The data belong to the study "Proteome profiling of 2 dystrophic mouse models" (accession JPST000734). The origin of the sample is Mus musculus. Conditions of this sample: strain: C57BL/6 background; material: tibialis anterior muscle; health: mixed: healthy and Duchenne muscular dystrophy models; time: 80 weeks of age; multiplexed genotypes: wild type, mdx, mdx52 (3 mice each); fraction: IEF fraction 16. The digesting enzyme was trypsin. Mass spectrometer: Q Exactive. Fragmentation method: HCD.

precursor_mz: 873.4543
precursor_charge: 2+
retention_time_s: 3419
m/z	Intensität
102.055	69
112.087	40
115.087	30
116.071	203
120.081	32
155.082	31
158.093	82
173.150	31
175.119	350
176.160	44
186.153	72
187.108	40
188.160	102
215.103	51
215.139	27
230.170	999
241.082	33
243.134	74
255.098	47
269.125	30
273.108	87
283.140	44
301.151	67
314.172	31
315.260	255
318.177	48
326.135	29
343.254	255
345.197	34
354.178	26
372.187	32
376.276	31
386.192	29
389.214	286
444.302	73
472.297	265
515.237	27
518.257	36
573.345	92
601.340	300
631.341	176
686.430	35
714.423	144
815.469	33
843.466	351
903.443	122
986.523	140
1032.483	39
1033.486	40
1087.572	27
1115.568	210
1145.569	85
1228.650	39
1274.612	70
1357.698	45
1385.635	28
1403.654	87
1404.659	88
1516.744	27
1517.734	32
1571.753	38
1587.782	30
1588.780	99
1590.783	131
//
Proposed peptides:
#1 [TMT6plex]-IEELEE[Methyl]EIEAE[Methyl]R (45%)
#2 [TMT6plex]-IEELEE[Methyl]ELEAE[Methyl]R (45%)
I/L variants: identical fragment masses.
Explained peaks, taking the likeliest candidate:
102.06 Imm-E
112.09 Imm-R-NH3
158.09 y1-NH3
175.12 y1
187.11 internal AE[Methyl]-CO
215.10 internal AE[Methyl]
215.14 internal EL-CO
230.17 whole tag
243.13 internal EL
255.10 internal EE[Methyl]-H2O
273.11 internal EE[Methyl]
301.15 y2-NH3
314.17 internal IEA
315.26 a1
318.18 y2
343.25 b1
372.19 y3-NH3
386.19 internal LEE[Methyl]
389.21 y3
444.30 a2
472.30 b2
515.24 internal ELEE[Methyl]
518.26 y4
573.35 a3
601.34 b3
631.34 y5
686.43 a4
714.42 b4
815.47 a5
843.47 b5
903.44 y7
986.52 b6
1032.48 y8
1033.49 y8 M+1
1087.57 a7
1115.57 b7
1145.57 y9
1228.65 b8
1274.61 y10
1357.70 b9
1385.64 y11-H2O
1403.65 y11
1404.66 y11 M+1